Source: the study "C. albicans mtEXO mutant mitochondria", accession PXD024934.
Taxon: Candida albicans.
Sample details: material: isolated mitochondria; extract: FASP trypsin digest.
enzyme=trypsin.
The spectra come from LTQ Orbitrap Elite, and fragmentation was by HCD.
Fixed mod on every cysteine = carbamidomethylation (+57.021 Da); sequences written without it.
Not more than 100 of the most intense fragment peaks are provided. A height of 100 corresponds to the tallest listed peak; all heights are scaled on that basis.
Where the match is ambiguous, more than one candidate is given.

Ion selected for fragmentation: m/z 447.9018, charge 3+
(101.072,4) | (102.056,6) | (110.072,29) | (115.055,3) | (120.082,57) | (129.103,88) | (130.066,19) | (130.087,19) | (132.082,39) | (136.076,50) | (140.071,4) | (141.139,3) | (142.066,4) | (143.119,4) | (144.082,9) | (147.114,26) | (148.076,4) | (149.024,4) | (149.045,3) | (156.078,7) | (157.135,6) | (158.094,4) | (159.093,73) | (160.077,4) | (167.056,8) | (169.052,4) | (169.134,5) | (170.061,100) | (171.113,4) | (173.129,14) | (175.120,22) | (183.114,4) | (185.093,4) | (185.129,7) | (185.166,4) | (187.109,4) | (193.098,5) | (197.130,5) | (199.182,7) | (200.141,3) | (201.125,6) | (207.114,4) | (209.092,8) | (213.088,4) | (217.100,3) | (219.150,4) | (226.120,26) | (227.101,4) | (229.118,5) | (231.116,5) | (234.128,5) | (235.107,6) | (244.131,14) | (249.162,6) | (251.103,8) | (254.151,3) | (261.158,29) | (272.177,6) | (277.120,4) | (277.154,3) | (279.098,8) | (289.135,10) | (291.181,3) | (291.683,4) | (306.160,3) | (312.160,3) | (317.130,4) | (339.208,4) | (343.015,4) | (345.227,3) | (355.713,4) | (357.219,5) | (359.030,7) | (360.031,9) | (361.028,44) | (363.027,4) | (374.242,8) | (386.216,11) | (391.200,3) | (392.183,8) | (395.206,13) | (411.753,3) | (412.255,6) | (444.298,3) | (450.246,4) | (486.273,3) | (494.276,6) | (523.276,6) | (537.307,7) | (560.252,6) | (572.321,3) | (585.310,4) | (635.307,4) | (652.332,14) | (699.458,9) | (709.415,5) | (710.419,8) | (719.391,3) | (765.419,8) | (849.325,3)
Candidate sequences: {"WFDKIDYLNK": "high"}
Formula: C65H92N14O17; Bond coverage: 6 of 9; Species: Candida albicans; Measured neutral mass: 1340.684 Da; Order not fixed by the main ion series: W1-K4
Explained peaks:
y1: 147.114
y2: 261.158
y3: 374.242
y4: 537.307
y5: 652.332
y6: 765.419
y1-H2O: 129.103
y1-NH3: 130.087
y2-NH3: 244.131
y3-NH3: 357.219
y5-NH3: 635.307
b4-NH3: 560.252
a2: 306.160
int. FDK: 391.200
int. IDY: 392.183
imm. F: 120.082
imm. Y: 136.076
imm. W: 159.093